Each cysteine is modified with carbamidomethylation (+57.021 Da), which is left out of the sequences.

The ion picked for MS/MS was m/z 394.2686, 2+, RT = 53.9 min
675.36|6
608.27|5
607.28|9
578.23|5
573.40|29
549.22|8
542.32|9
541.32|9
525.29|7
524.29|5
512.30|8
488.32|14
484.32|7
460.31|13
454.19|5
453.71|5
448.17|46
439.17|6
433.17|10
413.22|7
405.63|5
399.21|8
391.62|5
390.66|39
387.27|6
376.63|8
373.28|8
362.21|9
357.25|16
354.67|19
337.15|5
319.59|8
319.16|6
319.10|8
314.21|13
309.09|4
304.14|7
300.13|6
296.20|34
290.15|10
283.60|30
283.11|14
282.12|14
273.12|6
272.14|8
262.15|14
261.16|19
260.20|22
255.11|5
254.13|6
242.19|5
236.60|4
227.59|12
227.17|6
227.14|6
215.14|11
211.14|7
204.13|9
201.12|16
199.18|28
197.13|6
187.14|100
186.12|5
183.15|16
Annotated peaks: y2 = 260.20 | y3 = 373.28 | y4 = 460.31 | y5 = 573.40 | b2 = 215.14 | y2-H2O = 242.19 | b2-H2O = 197.13 | a2 = 187.14 | int(LLS-H2O) = 296.20 | int(LLS) = 314.21
Proposed sequence: TLLSLLK (confidence 75%) / TLISLLK (confidence 5%) / TIISLIK (confidence 5%)

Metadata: Recorded for this sample: organism: Escherichia coli prey with Bdellovibrio bacteriovorus predator; strain: B. bacteriovorus HD100 Δbd0875 on E. coli S17-1; material: empty bdelloplasts enriched by Percoll gradient; genotype: predator deletion of bd0875 (MIDAS adhesin). Enzymatic digestion was performed using trypsin. Precursors were fragmented using HCD; instrument: Q Exactive.